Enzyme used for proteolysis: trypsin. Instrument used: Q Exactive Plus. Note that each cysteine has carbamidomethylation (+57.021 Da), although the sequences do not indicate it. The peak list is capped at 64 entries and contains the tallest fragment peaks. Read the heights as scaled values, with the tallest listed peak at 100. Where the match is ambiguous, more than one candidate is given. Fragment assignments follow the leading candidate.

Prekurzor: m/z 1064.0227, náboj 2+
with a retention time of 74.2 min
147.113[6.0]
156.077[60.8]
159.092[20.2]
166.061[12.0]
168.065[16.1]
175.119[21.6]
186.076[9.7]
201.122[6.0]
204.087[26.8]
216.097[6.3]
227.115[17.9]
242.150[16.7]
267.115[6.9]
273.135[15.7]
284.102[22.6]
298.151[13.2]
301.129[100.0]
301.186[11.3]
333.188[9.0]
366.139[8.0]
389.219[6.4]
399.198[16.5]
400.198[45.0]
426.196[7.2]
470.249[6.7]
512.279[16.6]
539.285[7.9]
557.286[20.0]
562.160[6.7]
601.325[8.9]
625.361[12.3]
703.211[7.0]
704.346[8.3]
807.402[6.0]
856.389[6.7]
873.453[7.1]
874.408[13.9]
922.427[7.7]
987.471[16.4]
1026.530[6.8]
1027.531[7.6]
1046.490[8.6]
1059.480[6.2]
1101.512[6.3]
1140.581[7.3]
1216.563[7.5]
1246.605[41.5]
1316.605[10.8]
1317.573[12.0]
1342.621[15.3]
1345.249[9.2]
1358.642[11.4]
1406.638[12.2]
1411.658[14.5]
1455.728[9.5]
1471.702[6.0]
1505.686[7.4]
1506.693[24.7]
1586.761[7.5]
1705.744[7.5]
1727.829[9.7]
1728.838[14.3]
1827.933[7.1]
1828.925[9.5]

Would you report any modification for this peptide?
No, nothing to report.

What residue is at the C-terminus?
Histidine (H)

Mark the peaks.
156.077 (y1), 227.115 (y2), 298.151 (y3), 399.198 (y4), 512.279 (y5), 625.361 (y6), 1026.530 (y9), 1140.581 (y10), 1727.829 (y16), 301.129 (b2), 400.198 (b3), 987.471 (b9), 1101.512 (b10), 1316.605 (b12), 1728.838 (b15), 273.135 (a2), 201.122 (int(SL)), 216.097 (int(SQ)), 159.092 (immonium W), 1027.531 (y9 isotope)

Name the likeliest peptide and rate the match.
1. YHVCGGSLLNSQWLLTAAH	99%